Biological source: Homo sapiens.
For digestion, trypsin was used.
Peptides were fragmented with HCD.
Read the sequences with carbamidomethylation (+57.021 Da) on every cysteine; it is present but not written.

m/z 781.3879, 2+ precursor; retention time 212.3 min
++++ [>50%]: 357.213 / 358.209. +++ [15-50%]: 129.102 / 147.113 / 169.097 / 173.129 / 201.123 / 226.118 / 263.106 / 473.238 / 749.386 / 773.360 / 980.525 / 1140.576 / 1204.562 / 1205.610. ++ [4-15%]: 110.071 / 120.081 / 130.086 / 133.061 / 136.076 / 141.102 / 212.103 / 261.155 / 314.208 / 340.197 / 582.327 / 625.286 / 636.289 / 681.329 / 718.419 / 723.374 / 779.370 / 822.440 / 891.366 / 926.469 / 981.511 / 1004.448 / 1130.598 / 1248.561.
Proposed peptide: SLLSQM(+15.99)LHYDPNK
How sure: confident
PTMs: oxidation on M6
Monoisotopic mass: 1560.7606 Da
Precursor error: +0.4 ppm
Cleavages seen: 8 of 12
Protein's organism: Homo sapiens
Order not fixed by the main ion series: S1-L2, S4-L7
Explained peaks: y3 = 358.209 | b2 = 201.123 | a2 = 173.129 | b10 = 1204.562 | y1-H2O = 129.102 | parent-CH4SO++ = 749.386 | y6 = 773.360 | y1 = 147.113 | y4 = 473.238 | internal PN = 212.103 | imm Y = 136.076 | imm H = 110.071 | y2 = 261.155 | y5 = 636.289 | b3 = 314.208 | y1-NH3 = 130.086 | y10 = 1248.561 | y3-H2O = 340.197 | y11++ = 681.329 | b8 = 926.469